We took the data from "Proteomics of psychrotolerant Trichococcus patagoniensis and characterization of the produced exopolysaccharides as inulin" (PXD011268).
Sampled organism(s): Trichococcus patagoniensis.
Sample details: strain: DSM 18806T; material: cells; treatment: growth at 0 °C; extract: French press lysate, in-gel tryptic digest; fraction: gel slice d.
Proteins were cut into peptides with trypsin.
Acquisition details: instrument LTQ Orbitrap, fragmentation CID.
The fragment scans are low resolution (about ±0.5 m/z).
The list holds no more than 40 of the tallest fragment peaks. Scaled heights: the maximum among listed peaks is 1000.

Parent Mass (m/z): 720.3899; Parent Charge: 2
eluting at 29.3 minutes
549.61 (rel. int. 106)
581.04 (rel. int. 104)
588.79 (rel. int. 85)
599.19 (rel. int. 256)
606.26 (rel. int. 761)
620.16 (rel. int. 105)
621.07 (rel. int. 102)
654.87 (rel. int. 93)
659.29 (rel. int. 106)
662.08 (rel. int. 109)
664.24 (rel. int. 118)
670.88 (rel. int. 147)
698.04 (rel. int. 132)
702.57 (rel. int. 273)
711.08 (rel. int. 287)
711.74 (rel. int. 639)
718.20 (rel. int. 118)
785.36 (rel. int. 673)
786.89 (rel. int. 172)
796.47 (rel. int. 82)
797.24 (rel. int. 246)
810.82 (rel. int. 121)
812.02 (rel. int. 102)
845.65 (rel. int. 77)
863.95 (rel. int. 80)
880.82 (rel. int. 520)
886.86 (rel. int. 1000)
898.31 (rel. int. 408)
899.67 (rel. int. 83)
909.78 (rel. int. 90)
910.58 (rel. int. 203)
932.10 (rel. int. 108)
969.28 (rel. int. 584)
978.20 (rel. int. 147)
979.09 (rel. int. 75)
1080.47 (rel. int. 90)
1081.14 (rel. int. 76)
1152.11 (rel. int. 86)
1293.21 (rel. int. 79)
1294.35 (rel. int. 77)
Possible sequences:
1. VENQALWHTLTK: 99%
Calculated mass: 1438.7569 Da
Precursor mass error: +5.8 ppm
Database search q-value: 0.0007
Protein: Putative membrane-anchored protein (C8U37_1138, A0A2T5III2)
Location: 12-23
Precursor neutral mass: 1438.765 Da
Residues whose order the peaks leave open: N3-Q4, T9-T11
Labelled peaks: 599.19 = y5; 606.26 = y10²⁺; 670.88 = y11²⁺; 711.08 = precursor-H2O²⁺; 785.36 = y6; 898.31 = y7; 969.28 = y8; 978.20 = b8; 979.09 = b8 iso1; 1080.47 = y9-NH3; 1293.21 = b11; 1294.35 = b11 iso1